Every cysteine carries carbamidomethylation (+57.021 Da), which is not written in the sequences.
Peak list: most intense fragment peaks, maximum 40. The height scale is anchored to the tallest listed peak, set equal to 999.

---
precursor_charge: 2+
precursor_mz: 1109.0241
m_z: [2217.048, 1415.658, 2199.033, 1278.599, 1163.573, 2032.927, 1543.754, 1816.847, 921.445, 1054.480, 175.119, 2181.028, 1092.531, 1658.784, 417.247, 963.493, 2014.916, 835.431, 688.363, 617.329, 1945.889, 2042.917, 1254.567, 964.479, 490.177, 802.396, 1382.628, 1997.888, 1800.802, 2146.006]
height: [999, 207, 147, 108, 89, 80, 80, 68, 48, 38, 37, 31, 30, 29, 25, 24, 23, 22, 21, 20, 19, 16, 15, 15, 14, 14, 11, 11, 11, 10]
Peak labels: {"175.119": "y1 +R", "417.247": "y3 +LE", "617.329": "y5 +AE", "688.363": "y6 +A", "835.431": "y7 +F", "963.493": "y8 +Q", "1092.531": "y9 +E", "1163.573": "y10 +A", "1278.599": "y11 +D", "1415.658": "y12 +H", "1543.754": "y13 +K", "1658.784": "y14 +D", "1816.847": "y16 +GT", "1945.889": "y17 +E", "2032.927": "y18 +S", "2146.006": "y19 +L", "802.396": "b8", "1054.480": "b10 +HD", "1254.567": "b12 +AE", "1382.628": "b13 +Q", "1800.802": "b17", "2042.917": "b19 +LE", "2014.916": "y18-H2O", "921.445": "b9-H2O", "2217.048": "prec"}
Peptide matches: {"ALSEGTDKHDAEQFAAELER": "almost certain"}
Modifications: none
Elemental formula: C93H145N27O36
Monoisotopic mass: 2216.0346 Da
Precursor mass error: -0.4 ppm
Matched intensity: 90%
Protein match: Peptidase M16 inactive domain protein (SRIMR7_10005, A0ABY3YWU7)
Residues: 77-96
Observed mass: 2216.034 Da

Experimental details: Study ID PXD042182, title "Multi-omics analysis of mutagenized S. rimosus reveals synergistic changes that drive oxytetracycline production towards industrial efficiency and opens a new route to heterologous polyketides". The sample was obtained from Streptomyces rimosus subsp. rimosus. Sample details: material: cells. The protease here was trypsin. Which instrument? Q Exactive HF. Where isotope peaks gave a fragment's charge, it was converted to its singly charged m/z.